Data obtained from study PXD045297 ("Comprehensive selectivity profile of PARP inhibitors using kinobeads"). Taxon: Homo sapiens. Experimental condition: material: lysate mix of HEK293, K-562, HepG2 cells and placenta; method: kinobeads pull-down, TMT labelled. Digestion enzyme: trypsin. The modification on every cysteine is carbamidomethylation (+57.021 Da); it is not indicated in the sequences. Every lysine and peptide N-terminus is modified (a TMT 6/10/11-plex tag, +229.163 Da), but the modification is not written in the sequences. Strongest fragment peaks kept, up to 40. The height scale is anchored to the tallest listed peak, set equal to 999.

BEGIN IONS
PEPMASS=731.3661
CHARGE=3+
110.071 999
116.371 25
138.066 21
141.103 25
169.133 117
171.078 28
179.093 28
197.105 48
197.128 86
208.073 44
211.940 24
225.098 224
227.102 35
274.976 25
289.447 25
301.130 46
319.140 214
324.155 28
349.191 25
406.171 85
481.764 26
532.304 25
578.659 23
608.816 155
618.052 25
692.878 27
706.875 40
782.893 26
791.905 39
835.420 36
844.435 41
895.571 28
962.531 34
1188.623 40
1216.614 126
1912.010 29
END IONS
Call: YRPENTPEPVSTSVSHY
Match probability: 80%
Peak annotations: 110.07 is immonium H | 169.13 is int PV-28 | 197.11 is int SH-28 | 197.13 is int PV | 225.10 is int SH | 227.10 is int PE | 301.13 is y2-18 | 319.14 is y2 | 324.16 is int PEP | 406.17 is y3 | 532.30 is b2-17 | 608.82 is b8^2 | 706.88 is b10^2 | 791.91 is b12-18^2 | 835.42 is b13-18^2 | 844.44 is b13^2 | 1188.62 is a8 | 1216.61 is b8